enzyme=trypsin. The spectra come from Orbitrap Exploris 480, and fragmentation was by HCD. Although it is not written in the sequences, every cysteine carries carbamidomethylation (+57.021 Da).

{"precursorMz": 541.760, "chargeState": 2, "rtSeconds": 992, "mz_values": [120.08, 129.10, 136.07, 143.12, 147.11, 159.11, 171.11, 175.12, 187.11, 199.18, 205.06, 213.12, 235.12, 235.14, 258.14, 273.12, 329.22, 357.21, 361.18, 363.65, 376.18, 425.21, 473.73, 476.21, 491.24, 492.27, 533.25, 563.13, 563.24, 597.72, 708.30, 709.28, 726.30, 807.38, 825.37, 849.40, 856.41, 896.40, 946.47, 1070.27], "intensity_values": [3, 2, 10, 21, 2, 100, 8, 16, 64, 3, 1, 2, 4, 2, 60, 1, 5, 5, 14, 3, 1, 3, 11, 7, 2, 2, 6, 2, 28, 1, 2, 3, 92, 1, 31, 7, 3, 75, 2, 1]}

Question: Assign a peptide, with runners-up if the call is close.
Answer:
  SVAVYSDADR (confidence 99%)

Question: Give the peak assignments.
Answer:
y1: 175.12
y3: 361.18
y4: 476.21
y5: 563.24
y6: 726.30
y6^2: 363.65
y7: 825.37
y8: 896.40
b2: 187.11
b3: 258.14
b4: 357.21
y2-NH3: 273.12
a2: 159.11
a4: 329.22
VA-CO internal: 143.12
VA internal: 171.11
Imm-Y: 136.07

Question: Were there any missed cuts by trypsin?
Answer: No, none.

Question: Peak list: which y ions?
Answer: y1, y3, y4, y5, y6, y7 and y8.

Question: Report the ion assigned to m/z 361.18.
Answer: At m/z 361.18: y3, corresponding to the last 3 residues (ADR), charge 1+.

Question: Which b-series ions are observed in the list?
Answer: b2, b3 and b4.